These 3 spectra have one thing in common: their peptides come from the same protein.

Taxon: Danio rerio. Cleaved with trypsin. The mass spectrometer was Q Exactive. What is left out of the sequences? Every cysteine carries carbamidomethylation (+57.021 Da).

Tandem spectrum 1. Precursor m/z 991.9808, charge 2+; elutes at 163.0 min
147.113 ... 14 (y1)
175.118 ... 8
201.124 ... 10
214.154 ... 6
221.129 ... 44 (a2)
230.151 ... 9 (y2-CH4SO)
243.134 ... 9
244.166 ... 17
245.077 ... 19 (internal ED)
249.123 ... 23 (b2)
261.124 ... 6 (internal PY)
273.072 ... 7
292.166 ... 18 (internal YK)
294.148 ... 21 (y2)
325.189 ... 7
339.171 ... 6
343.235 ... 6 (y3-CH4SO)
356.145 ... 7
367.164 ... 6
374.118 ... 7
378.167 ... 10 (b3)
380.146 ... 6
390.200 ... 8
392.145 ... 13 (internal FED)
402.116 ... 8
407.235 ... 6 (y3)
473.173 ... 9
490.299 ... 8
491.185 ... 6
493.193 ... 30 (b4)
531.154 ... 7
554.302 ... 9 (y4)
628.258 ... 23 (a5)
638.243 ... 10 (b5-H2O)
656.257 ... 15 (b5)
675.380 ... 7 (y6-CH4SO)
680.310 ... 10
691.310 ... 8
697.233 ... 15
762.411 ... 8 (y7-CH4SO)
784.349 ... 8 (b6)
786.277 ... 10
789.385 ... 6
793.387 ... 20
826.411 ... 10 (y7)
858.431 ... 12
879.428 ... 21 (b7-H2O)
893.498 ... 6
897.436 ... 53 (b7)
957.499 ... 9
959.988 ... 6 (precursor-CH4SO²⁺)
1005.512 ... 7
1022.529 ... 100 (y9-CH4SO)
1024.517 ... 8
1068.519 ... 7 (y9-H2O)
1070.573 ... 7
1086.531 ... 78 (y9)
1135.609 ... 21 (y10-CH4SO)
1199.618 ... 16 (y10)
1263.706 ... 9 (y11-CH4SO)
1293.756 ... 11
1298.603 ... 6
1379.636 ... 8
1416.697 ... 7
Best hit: TFEDYKIPYSGQFLM[Oxidation]K
Chance of being right: 0.99

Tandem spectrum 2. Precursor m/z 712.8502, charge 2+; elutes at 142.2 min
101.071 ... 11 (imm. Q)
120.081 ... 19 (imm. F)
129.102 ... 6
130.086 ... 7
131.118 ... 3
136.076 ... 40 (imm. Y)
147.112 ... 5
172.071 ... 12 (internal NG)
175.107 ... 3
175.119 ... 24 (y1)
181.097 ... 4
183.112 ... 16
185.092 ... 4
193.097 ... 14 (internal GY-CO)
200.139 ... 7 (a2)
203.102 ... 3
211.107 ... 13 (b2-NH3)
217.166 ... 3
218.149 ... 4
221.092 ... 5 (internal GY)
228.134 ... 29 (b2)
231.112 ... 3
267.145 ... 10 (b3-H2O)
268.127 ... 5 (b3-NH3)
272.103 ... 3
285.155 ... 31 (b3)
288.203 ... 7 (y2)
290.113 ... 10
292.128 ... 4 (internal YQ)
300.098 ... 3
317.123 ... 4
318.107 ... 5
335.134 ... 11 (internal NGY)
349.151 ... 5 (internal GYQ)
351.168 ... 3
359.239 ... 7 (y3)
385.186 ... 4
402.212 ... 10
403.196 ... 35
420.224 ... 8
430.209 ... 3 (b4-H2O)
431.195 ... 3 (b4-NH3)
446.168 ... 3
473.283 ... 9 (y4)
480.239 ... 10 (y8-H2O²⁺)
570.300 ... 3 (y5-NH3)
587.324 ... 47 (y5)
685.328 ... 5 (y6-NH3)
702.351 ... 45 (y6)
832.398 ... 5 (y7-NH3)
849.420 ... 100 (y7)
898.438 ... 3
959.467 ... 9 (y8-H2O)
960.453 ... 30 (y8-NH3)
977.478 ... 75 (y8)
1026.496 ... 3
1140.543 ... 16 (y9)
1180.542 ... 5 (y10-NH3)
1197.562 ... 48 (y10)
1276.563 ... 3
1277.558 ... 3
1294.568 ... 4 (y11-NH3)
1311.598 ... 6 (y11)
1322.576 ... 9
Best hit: LNGYQFDNNALR
Chance of being right: 0.99

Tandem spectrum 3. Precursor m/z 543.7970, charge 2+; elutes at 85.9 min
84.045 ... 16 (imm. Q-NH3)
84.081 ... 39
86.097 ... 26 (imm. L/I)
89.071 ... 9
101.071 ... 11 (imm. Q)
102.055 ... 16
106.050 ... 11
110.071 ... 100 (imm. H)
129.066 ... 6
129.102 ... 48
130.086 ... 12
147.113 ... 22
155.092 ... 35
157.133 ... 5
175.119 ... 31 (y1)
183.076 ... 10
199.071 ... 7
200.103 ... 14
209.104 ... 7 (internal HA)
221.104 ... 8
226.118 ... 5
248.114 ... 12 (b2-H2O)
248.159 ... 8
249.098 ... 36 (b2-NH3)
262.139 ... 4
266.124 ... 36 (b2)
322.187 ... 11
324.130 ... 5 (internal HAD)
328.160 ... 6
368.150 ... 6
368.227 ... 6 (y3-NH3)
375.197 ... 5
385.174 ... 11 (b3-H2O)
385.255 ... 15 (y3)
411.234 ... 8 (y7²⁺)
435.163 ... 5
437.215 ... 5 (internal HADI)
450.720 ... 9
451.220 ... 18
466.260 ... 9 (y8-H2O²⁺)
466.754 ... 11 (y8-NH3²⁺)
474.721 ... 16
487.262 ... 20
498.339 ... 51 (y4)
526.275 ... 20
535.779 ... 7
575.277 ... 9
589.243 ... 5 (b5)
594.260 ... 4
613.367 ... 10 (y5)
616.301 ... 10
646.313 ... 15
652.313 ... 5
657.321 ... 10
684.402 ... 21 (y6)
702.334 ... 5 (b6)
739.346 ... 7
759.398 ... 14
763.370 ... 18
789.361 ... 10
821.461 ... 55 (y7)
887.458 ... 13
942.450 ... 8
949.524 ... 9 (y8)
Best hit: HQHADIPLR
Chance of being right: 0.90

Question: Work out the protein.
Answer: Insulin-like growth factor 2 mRNA-binding protein 1 (igf2bp1, Q08CK7).

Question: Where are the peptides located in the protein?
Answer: TFEDYKIPYSGQFLMK (21-36), LNGYQFDNNALR (139-150), HQHADIPLR (194-202).

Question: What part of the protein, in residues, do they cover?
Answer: 6%, that is 37 of 598 residues.